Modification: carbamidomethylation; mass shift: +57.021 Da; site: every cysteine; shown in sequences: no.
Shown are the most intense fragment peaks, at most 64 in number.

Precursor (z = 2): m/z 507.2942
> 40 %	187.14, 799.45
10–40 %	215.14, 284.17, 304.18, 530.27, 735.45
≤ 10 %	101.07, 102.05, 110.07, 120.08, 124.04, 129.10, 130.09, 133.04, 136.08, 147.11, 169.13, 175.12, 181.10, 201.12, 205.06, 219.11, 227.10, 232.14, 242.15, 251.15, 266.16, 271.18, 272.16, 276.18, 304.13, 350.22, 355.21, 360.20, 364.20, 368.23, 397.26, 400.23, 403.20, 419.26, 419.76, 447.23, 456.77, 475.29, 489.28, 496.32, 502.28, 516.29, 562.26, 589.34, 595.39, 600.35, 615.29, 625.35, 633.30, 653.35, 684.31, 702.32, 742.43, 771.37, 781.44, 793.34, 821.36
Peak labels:
mz,ion
147.11,y1
284.17,y2
397.26,y3
496.32,y4
595.39,y5
742.43,y6
799.45,y7
400.23,y7²⁺
456.77,y8²⁺
215.14,b2
272.16,b3
129.10,y1-H2O
130.09,y1-NH3
266.16,y2-H2O
735.45,y7-CH4SO
368.23,y7-CH4SO²⁺
187.14,a2
475.29,precursor-CH4SO²⁺
205.06,int(GM(ox))
251.15,int(IH)
304.13,int(GM(ox)V)
350.22,int(VIH)
403.20,int(GM(ox)VV)
110.07,imm. H
Likeliest peptide: TIGM(ox)VVIHK
Probability correct: 0.99
Elemental formula: C45H80N12O12S; Calculated monoisotopic mass: 1012.5739 Da; Intensity explained: 69%; Bonds covered: 8 of 8; Protein: N(4)-(beta-N-acetylglucosaminyl)-L-asparaginase (AGA, P20933); Species: Homo sapiens; Precursor neutral mass: 1012.574 Da; Order not fixed by the main ion series: none

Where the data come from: The biological source of the sample is Homo sapiens. Fragmentation: HCD.